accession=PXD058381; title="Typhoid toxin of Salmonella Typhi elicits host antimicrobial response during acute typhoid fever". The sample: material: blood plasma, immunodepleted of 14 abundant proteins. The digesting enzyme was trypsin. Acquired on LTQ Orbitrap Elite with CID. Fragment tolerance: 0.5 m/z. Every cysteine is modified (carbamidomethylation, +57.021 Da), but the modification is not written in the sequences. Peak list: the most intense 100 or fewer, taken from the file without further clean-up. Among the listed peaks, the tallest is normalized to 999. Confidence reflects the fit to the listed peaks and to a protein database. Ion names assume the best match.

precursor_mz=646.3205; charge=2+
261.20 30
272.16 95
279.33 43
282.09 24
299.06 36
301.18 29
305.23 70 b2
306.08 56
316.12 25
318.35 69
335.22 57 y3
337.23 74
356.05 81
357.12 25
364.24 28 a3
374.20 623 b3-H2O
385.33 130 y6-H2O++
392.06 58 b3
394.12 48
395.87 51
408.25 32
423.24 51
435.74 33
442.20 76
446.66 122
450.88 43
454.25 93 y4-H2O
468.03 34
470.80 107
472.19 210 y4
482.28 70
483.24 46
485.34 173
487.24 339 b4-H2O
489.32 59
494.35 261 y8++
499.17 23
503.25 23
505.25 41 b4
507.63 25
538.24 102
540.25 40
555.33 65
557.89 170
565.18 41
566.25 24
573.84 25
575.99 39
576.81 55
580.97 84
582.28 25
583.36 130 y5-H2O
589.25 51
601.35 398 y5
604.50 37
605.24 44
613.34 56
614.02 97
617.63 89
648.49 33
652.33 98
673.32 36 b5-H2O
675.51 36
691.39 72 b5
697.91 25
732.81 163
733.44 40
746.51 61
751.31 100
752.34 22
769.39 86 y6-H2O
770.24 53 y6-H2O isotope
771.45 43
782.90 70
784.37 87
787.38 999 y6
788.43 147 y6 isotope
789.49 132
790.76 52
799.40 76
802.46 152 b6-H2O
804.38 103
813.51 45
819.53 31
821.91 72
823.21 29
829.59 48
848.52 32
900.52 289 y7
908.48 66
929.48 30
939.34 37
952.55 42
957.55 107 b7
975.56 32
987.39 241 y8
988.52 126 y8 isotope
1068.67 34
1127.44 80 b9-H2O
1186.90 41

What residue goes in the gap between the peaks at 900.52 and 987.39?
The spacing comes out at 86.87. That corresponds to serine (S), residue mass 87.03.

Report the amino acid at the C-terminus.
Lysine, written K.

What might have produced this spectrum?
(+27.99)-IYSLWEHSTK
Reliability: strong, 90%

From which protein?
Apolipoprotein B-100 (APOB, P04114), residues 3559 to 3568.

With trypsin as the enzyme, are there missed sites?
There are none.